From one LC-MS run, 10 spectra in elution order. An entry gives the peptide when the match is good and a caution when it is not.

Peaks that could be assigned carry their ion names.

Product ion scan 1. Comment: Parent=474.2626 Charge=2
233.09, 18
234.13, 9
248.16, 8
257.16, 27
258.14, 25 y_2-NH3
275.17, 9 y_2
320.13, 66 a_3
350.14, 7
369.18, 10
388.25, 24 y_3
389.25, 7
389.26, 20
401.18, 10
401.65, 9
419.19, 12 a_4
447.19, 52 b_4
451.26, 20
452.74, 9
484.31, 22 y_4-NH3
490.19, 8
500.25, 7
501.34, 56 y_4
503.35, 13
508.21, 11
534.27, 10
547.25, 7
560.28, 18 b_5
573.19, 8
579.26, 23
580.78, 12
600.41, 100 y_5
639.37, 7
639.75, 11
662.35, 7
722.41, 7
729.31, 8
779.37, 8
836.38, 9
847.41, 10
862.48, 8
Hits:
* N(-nh3)SYVIIQK, 50%
Neutral mass: 946.511 Da

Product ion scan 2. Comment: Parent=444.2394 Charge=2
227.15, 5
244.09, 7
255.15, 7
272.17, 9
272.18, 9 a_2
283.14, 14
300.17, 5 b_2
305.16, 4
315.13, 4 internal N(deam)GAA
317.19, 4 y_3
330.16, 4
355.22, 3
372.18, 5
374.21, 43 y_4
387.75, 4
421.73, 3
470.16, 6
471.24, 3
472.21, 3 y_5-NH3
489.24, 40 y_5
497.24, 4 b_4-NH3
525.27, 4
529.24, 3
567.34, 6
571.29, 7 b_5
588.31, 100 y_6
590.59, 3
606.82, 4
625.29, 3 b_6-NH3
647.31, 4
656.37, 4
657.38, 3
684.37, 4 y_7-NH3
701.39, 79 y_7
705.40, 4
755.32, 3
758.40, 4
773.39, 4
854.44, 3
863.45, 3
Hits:
* WLVN(deam)GAAR, 99%
Modified residues: deamidation on N4
Elemental formula: C40H62N12O11
Matched intensity: 70%
Backbone bonds with an ion: 5 of 7
Neutral mass: 886.464 Da

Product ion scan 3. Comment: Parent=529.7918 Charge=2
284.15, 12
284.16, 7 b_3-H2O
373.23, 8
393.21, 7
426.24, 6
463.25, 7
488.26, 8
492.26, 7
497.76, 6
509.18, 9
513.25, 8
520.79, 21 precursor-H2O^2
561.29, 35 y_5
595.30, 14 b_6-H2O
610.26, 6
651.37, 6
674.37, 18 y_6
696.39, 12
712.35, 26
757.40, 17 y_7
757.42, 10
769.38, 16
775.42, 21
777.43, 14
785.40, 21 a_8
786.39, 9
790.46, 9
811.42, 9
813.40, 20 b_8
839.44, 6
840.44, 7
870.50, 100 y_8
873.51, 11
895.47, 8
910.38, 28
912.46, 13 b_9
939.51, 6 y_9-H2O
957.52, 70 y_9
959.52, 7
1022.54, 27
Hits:
* TSLT(-h2o)LDEAVK, 80%
* TS(-h2o)LTLDEAVK, 5%
Too few site-determining ions to place the modification firmly.
Neutral mass: 1057.569 Da

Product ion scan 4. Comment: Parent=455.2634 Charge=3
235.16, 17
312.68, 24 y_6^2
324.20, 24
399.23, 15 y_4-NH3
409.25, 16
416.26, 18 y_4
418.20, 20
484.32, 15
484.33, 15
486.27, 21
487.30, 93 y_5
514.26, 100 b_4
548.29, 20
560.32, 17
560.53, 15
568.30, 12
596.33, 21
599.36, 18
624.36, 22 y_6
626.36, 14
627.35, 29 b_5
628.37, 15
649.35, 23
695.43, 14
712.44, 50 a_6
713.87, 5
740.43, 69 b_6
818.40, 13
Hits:
* IDREILHALAGR, 90%
Modified residues: none
Elemental formula: C59H102N20O17
Matched intensity: 57%
Backbone bonds with an ion: 5 of 11
Neutral mass: 1362.768 Da
Peptide ends: one end was not made by the enzyme

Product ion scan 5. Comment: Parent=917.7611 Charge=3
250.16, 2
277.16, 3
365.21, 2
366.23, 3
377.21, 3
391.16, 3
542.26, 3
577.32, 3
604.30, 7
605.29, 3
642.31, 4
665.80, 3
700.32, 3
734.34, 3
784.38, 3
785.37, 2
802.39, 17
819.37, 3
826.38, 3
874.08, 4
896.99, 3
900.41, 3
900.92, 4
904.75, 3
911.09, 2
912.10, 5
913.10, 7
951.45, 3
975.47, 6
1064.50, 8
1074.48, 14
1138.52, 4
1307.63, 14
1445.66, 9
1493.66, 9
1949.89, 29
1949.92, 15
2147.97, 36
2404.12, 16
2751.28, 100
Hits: unknown
Neutral mass: 2750.261 Da

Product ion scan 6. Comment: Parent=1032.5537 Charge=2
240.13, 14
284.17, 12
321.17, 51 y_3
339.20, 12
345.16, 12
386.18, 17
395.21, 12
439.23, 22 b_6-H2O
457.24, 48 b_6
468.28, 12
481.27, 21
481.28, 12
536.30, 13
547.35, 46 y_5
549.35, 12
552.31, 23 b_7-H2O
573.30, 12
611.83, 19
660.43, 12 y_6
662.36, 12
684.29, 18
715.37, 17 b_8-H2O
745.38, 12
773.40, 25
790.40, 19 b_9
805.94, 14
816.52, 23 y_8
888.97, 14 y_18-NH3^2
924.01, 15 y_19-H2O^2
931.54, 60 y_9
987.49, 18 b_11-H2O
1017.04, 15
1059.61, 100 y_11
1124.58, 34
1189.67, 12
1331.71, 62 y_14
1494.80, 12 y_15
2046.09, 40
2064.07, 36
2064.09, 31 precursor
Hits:
* GAAASVLYGSQGAN(deam)GVILLSSK, 90%
Modified residues: deamidation on N14
Elemental formula: C90H150N24O31
Matched intensity: 59%
Backbone bonds with an ion: 10 of 21
Neutral mass: 2063.093 Da

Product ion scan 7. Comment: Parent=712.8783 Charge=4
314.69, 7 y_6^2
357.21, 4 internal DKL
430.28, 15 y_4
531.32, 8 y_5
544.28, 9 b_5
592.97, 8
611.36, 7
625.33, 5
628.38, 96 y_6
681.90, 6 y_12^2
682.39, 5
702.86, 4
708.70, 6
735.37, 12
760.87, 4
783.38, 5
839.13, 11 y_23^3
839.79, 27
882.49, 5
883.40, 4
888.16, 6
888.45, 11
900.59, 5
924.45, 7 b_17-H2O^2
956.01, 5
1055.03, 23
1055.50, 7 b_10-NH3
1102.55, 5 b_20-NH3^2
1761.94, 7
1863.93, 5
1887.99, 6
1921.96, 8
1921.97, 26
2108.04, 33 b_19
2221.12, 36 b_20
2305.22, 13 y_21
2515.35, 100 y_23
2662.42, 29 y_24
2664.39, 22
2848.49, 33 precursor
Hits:
* ADFPIGDKLN(deam)GEIDHIENKIPTAIAR, 70%
* ADFPIGDKLNGEIDHIEN(deam)KIPTAIAR, 10%
Too few site-determining ions to place the modification firmly.
Neutral mass: 2847.484 Da

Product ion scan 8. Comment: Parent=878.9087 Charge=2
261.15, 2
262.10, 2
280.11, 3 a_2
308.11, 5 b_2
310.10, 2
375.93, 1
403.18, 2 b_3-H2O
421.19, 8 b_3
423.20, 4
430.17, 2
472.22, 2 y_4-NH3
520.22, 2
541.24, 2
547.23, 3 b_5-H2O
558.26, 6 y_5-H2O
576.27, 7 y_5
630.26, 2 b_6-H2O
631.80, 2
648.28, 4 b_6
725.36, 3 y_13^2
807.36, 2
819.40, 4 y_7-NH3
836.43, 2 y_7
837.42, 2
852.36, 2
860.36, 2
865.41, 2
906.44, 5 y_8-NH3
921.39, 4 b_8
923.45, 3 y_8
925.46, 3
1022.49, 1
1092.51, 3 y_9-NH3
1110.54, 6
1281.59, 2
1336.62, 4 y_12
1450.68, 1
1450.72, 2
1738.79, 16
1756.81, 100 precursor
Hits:
* C(cam)FIGST(-h2o)WSFISNNNK, 50%
* C(cam)FIGS(-h2o)TWSFISNNNK, 40%
Too few site-determining ions to place the modification firmly.
Neutral mass: 1755.803 Da

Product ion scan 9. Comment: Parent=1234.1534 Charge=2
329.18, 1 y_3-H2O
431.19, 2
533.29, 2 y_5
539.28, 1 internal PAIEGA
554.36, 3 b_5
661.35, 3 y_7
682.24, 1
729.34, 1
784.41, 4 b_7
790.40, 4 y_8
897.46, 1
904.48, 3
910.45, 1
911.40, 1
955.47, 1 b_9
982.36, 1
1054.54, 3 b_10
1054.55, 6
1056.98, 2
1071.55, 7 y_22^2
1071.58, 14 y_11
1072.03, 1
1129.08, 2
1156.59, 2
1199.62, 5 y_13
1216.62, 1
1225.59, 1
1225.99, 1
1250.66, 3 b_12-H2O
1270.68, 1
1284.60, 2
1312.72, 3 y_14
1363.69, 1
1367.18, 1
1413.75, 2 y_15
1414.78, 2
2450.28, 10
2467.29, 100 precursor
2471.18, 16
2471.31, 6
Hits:
* VLLLDDN(deam)GNVTLGAPAIEGASVEAK, 85%
Modified residues: deamidation on N7
Elemental formula: C107H179N27O39
Matched intensity: 70%
Backbone bonds with an ion: 11 of 24
Neutral mass: 2466.292 Da

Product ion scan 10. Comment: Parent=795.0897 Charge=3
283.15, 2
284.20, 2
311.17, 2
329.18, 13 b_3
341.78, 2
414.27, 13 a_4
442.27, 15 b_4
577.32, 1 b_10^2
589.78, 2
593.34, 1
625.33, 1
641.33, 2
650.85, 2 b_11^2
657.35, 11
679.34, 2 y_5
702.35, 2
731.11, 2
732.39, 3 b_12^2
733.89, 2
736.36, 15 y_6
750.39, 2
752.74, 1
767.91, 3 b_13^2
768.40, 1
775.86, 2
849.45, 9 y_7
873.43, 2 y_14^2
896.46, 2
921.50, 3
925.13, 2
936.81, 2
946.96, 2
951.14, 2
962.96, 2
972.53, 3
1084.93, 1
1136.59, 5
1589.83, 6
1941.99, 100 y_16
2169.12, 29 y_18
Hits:
* ITNIPVDRPFFYAIGDFLER, 99%
Modified residues: none
Elemental formula: C113H167N27O30
Matched intensity: 76%
Backbone bonds with an ion: 10 of 19
Neutral mass: 2382.247 Da
Peptide ends: one end was not made by the enzyme

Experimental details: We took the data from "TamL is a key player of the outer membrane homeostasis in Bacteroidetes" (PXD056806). organism=Flavobacterium johnsoniae. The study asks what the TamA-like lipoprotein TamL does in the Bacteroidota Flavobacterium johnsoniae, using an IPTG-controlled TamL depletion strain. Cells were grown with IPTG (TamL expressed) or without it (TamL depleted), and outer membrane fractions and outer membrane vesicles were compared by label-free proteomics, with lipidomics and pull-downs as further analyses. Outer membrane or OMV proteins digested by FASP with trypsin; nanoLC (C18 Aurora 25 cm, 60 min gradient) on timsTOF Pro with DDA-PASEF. The sample: medium: CYE medium. Proteolysis was carried out with trypsin. MS used: timsTOF Pro.